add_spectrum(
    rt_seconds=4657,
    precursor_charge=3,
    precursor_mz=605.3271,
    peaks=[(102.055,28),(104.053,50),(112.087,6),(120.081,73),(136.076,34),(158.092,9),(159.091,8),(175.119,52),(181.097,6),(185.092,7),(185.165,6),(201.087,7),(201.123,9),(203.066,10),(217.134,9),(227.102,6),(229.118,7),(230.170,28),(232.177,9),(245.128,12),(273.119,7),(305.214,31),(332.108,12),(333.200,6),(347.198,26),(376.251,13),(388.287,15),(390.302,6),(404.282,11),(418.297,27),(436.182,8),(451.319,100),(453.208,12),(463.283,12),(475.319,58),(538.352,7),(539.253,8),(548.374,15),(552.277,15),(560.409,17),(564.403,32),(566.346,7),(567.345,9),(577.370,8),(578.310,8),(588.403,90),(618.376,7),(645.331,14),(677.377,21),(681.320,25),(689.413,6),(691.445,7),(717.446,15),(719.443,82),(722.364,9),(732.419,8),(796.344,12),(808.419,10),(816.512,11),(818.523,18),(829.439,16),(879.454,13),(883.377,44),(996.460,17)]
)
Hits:
  [+304.2071]-LGIMVISDEVYDR (near certain, 99%)
Monoisotopic mass: 1812.9616 Da; Precursor mass error: -1.2 ppm; Cleavages seen: 11 of 12; Measured neutral mass: 1812.959 Da; Order taken from the database: Y11-D12
Fragment annotation:
  175.12 y1
  453.21 y3
  552.28 y4
  681.32 y5
  796.34 y6
  883.38 y7
  996.46 y8
  418.30 b1
  475.32 b2
  588.40 b3
  719.44 b4
  158.09 y1-NH3
  273.12 y2-NH3
  436.18 y3-NH3
  390.30 a1
  560.41 a3
  691.45 a4
  201.12 internal IS
  203.07 internal SD
  229.12 internal EV
  332.11 internal SDE
  102.06 immonium E
  104.05 immonium M
  112.09 immonium R-NH3
  136.08 immonium Y
  305.21 whole tag

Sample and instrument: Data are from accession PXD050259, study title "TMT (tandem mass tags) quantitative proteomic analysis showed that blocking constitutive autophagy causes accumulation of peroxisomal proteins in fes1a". Organism of origin: Arabidopsis thaliana. Sample conditions: material: seedlings; medium: MS solid medium. Proteins were proteolysed with trypsin. Acquisition: HCD on Q Exactive HF.